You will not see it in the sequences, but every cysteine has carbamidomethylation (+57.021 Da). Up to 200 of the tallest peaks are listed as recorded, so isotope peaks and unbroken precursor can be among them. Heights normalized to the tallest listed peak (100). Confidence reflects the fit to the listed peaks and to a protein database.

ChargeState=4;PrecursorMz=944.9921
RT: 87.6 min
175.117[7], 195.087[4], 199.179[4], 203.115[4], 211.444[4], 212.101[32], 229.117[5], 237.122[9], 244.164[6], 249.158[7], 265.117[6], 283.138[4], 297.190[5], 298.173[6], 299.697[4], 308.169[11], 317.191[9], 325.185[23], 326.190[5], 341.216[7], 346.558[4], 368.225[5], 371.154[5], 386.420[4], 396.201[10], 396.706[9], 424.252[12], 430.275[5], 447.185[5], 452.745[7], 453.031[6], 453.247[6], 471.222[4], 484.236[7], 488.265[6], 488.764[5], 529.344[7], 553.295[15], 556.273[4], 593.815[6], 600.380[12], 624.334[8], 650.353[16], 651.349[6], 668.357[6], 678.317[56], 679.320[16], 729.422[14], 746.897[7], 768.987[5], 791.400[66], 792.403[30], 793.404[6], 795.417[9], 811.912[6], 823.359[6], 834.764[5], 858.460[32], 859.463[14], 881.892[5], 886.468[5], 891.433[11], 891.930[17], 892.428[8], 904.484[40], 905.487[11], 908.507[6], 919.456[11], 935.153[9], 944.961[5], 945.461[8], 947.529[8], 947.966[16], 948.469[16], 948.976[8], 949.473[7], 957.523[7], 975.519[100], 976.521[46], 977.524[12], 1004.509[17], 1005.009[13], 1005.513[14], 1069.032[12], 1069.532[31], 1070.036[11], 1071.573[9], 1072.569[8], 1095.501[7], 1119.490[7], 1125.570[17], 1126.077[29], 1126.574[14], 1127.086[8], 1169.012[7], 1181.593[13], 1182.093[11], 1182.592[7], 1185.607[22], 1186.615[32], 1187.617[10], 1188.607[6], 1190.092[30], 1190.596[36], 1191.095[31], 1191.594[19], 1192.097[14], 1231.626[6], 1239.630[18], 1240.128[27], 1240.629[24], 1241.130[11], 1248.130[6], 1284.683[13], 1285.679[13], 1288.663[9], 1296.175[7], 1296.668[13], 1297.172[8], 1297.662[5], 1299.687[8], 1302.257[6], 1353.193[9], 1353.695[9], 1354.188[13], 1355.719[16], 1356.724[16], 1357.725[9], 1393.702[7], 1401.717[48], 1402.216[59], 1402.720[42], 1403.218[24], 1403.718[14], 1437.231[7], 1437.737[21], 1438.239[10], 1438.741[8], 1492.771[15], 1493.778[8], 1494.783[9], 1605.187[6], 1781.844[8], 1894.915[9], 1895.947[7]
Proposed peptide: HGLPASDIIAPNLVELEILCEHAVNNVEEAVLAAR 99%
Mods: only the fixed ones
Chemical formula: C165H270N46O53S
Monoisotopic mass: 3775.9567 Da
Mass error: -4.6 ppm
Matched intensity: 83%
Bond coverage: 29 of 34
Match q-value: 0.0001
Interpreted peaks: 175.117 [y1]; 195.087 [b2]; 203.115 [b4(2+)]; 212.101 [int(PN)]; 229.117 [int(DI)]; 283.138 [int(APN)]; 308.169 [b3]; 317.191 [y3]; 325.185 [int(PNL)]; 326.190 [int(PNL) 13C]; 371.154 [int(PASD)]; 396.201 [b8(2+)]; 396.706 [b8(2+) 13C]; 424.252 [int(PNLV)]; 430.275 [y4]; 452.745 [b9(2+)]; 453.247 [b9(2+) 13C]; 484.236 [int(PASDI)]; 488.265 [b10(2+)]; 488.764 [b10(2+) 13C]; 529.344 [y5]; 553.295 [int(PNLVE)]; 593.815 [b12(2+)]; 600.380 [y6]; 650.353 [b13(2+)]; 678.317 [b7]; 679.320 [b7 13C]; 729.422 [y7]; 746.897 [y14(2+)]; 791.400 [b8]; 792.403 [b8 13C]; 793.404 [b8 13C2]; 858.460 [y8]; 859.463 [y8 13C]; 886.468 [b9-H2O]; 891.433 [y16(2+)]; 891.930 [y16(2+) 13C]; 892.428 [y16(2+) 13C2]; 904.484 [b9]; 905.487 [b9 13C]; 947.529 [a10]; 947.966 [y17(2+)]; 948.469 [y17(2+) 13C]; 948.976 [y17(2+) 13C2]; 949.473 [y17(2+) 13C3]; 957.523 [y9]; 975.519 [b10]; 976.521 [b10 13C]; 977.524 [b10 13C2]; 1004.509 [y18(2+)]; 1005.009 [y18(2+) 13C]; 1005.513 [y18(2+) 13C2]; 1069.032 [y19(2+)]; 1071.573 [y10]; 1072.569 [y10 13C]; 1125.570 [y20(2+)]; 1126.077 [y20(2+) 13C]; 1126.574 [y20(2+) 13C2]; 1181.593 [y21-NH3(2+)]; 1182.093 [y21-NH3(2+) 13C]; 1182.592 [y21-NH3(2+) 13C2]; 1185.607 [y11]; 1186.615 [b12]; 1187.617 [b12 13C]; 1190.092 [y21(2+)]; 1190.596 [y21(2+) 13C]; 1191.095 [y21(2+) 13C2]; 1191.594 [y21(2+) 13C3]; 1239.630 [y22(2+)]; 1240.128 [y22(2+) 13C]; 1240.629 [y22(2+) 13C2]; 1241.130 [y22(2+) 13C3]; 1284.683 [y12]; 1285.679 [y12 13C]; 1296.175 [y23(2+)]; 1296.668 [b24(2+)]; 1297.172 [b24(2+) 13C]; 1297.662 [b24(2+) 13C2]; 1299.687 [b13]; 1353.193 [y24(2+)]; 1353.695 [y24(2+) 13C]; 1354.188 [y24(2+) 13C2]; 1355.719 [y13]; 1356.724 [y13 13C]; 1357.725 [y13 13C2]; 1401.717 [y25(2+)]; 1402.216 [y25(2+) 13C]; 1402.720 [y25(2+) 13C2]; 1403.218 [y25(2+) 13C3]; 1437.231 [y26(2+)]; 1437.737 [y26(2+) 13C]; 1438.239 [y26(2+) 13C2]; 1438.741 [y26(2+) 13C3]; 1492.771 [y14]; 1493.778 [y14 13C]; 1494.783 [y14 13C2]; 1781.844 [y16]; 1894.915 [y17]

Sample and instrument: Proteins were cut into peptides with trypsin. Run on Orbitrap Fusion Lumos, fragmented with HCD.